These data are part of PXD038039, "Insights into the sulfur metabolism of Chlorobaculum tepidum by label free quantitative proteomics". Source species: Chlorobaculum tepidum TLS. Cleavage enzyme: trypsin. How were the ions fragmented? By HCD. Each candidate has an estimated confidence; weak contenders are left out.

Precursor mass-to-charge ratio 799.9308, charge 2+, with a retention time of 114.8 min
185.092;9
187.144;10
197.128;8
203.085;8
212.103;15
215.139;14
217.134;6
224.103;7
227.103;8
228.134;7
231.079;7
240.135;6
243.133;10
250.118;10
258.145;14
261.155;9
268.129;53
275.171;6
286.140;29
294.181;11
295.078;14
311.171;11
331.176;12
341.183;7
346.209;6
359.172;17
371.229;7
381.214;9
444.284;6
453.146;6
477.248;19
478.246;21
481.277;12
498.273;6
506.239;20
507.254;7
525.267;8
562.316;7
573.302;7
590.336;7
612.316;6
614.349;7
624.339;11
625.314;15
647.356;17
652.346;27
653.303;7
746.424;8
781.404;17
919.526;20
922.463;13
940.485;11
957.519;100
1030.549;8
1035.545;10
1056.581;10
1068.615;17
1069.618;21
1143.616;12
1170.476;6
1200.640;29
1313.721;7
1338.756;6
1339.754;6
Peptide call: PSTIGSVPNVGLMAQK
ID confidence: 99%
Precursor error: -1.7 ppm; Explained intensity: 55%; Protein match: Isocitrate dehydrogenase [NADP] (icd, Q8KFH5); Termini: one end was not made by the enzyme
Peak annotations: b2 (185.09); internal-TI-CO (187.14); internal-VP (197.13); internal-MA (203.09); internal-PN (212.10); internal-TI (215.14); a3 (258.15); b3-H2O (268.13); y2 (275.17); b3 (286.14); internal-VPN (311.17); internal-GSVP (341.18); y3 (346.21); b4-H2O (381.21); y4 (477.25); internal-PNVGL (481.28); b6-H2O (525.27); y5-NH3 (573.30); y5 (590.34); internal-PNVGLM (612.32); b7-H2O (624.34); y6 (647.36); y7 (746.42); y9-NH3 (940.49); y9 (957.52); y10 (1056.58); y11 (1143.62); y12 (1200.64); y13 (1313.72)